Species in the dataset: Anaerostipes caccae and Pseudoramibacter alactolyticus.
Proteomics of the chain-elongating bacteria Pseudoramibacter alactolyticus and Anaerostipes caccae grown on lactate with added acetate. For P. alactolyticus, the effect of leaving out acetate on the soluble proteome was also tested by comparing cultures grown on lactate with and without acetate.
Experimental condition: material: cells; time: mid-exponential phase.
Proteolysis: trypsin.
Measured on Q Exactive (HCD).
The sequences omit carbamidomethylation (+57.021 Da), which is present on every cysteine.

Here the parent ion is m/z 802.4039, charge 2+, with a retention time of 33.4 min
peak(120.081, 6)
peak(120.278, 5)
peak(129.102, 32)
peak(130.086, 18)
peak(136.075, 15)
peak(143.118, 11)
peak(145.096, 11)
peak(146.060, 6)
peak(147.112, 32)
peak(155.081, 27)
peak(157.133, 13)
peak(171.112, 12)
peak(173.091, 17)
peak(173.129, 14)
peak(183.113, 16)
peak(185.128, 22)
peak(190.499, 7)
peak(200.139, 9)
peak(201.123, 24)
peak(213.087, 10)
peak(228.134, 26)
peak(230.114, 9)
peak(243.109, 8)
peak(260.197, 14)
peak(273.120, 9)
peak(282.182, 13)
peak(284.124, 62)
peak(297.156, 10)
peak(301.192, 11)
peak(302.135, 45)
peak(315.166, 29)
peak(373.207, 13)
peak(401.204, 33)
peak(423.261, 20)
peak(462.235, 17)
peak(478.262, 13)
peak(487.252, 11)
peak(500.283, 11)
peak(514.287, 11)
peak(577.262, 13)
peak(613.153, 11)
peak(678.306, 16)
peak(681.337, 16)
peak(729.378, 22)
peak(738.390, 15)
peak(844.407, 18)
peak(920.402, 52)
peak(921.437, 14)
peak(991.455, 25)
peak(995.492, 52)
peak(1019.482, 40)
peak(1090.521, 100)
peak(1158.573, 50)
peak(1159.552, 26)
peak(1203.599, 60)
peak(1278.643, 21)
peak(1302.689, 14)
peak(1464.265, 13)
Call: ATEVLAVNQTDWEK (confidence 99%)
PTMs: none | Formula: C70H110N18O25 | Precursor mass error: +2.7 ppm | Explained intensity: 55% | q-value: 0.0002 | Precursor neutral mass: 1602.793 Da | Stretches of unproven order: A1-T2, N8-Q9, W12-E13
Fragment ions: y1 +K = 147.11, y3 +WE = 462.24, y4 +D = 577.26, y5 +T = 678.31, y7 +NQ = 920.40, y8 +V = 1019.48, y9 +A = 1090.52, y10 +L = 1203.60, y11 +V = 1302.69, b2 +AT = 173.09, b3 +E = 302.14, b4 +V = 401.20, b5 +L = 514.29, y1-H2O = 129.10, y1-NH3 = 130.09, b2-H2O = 155.08, b3-H2O = 284.12, a2 = 145.10, a4 = 373.21, int. AV-CO = 143.12, int. LA-CO = 157.13, int. AV = 171.11, int. LA = 185.13, int. QT = 230.11, int. NQ = 243.11